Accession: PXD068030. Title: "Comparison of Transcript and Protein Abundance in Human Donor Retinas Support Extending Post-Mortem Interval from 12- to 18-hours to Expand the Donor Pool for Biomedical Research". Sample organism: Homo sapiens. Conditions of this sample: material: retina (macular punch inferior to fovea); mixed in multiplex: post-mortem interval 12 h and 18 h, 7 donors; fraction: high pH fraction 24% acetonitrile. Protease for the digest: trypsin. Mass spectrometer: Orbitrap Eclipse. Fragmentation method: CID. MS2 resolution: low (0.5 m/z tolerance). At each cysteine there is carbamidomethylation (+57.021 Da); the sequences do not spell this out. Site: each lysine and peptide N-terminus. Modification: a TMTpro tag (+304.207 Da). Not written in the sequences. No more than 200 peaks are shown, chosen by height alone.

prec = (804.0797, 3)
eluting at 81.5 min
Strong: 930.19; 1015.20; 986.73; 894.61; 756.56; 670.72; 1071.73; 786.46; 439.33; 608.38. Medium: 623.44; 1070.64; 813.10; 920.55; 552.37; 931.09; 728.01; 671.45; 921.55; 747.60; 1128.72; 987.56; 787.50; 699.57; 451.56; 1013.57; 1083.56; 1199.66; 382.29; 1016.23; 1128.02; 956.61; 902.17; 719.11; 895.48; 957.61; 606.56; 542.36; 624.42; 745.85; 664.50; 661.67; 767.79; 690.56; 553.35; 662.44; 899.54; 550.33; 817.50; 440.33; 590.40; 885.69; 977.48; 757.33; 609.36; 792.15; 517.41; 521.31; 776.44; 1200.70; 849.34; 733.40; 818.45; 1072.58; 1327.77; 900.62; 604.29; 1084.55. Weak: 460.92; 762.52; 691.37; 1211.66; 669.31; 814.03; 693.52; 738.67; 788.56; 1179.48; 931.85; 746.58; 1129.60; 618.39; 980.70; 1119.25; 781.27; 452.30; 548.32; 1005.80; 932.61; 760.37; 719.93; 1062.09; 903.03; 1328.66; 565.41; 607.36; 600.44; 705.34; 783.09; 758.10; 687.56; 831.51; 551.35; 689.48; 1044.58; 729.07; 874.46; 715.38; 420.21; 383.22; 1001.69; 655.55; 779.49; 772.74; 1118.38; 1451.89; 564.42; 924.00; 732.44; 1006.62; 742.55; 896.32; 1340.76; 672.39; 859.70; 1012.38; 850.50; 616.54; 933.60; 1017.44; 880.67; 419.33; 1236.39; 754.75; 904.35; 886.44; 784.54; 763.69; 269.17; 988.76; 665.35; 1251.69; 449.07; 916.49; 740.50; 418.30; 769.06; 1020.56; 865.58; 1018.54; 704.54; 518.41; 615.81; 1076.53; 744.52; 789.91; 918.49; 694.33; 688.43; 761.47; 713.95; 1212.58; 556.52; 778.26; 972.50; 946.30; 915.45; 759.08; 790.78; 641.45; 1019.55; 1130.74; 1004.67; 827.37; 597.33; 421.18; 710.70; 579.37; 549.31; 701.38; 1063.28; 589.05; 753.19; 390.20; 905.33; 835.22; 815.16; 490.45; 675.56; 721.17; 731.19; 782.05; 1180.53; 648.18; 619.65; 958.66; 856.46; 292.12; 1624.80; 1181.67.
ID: DTSPGSAYQEGGGLYALGLIH - secure, 99%
Mods: only the fixed ones
Chemical formula: C101[13C]7H165N25[15N]2O35
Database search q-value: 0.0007
Precursor neutral mass: 2409.217 Da
Peptide ends: one end was not made by the enzyme
Annotated peaks: y2 (269.17), y3 (382.29), y3 13C (383.22), b1 (420.21), y4 (439.33), y4 13C (440.33), b2 (521.31), b8^2 (542.36), y5 (552.37), y5 13C (553.35), b9^2 (606.56), b3 (608.38), b3 13C (609.36), y6 (623.44), y6 13C (624.42), y13^2 (664.50), b10^2 (670.72), b11-H2O^2 (690.56), b11^2 (699.57), b4 (705.34), b12-H2O^2 (719.11), b12^2 (728.01), y14^2 (745.85), b13-H2O^2 (747.60), b13^2 (756.56), b5 (762.52), b5 13C (763.69), y7 (786.46), y7 13C (787.50), b14^2 (813.10), b15^2 (894.61), y8 (899.54), y8 13C (900.62), y18^2 (902.17), b7 (920.55), b16^2 (930.19), y9 (956.61), b17^2 (986.73), y10 (1013.57), b18^2 (1015.20), y11 (1070.64), b19^2 (1071.73), b8 (1083.56), b8 13C (1084.55), b20^2 (1128.02), y12 (1199.66), y12 13C (1200.70), b9 (1211.66), b9 13C (1212.58), y13 (1327.77), y13 13C (1328.66), b10 (1340.76), b14 (1624.80)